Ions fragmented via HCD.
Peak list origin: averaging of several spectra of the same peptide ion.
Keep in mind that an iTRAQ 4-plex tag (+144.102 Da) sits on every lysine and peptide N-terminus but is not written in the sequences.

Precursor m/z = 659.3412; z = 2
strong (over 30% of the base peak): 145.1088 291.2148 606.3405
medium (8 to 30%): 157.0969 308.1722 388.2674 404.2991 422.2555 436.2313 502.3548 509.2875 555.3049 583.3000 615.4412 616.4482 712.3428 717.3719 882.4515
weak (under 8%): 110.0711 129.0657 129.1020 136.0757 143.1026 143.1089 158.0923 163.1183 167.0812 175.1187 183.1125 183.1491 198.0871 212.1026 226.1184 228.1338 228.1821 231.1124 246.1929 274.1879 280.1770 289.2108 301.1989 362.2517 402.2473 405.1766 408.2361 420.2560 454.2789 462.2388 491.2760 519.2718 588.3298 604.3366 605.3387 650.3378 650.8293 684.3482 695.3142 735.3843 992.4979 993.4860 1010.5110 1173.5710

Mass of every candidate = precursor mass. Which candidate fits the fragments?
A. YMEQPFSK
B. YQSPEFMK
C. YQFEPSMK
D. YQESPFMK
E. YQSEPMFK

Option C: YQFEPSMK. Matched b and y ions stand at 3 for A, 6 for B, 11 for C, 6 for D and 5 for E.

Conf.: almost certain
Explained peaks:
291.2148,y1
606.3405,y4
145.1088,cleaved tag
422.2555,y2
308.1722,b1
436.2313,b2
712.3428,b4
509.2875,y3
583.3000,b3
717.3719,y5-H2O
882.4515,y6
555.3049,a3
280.1770,a1
136.0757,imm. Y
735.3843,y5
588.3298,y4-H2O
650.8293,p-NH3(2+)
993.4860,y7-NH3
408.2361,a2
491.2760,y3-H2O
1010.5110,y7
684.3482,a4
405.1766,internal-QFE
650.3378,p-H2O(2+)
274.1879,y1-NH3
992.4979,y7-H2O
695.3142,b4-NH3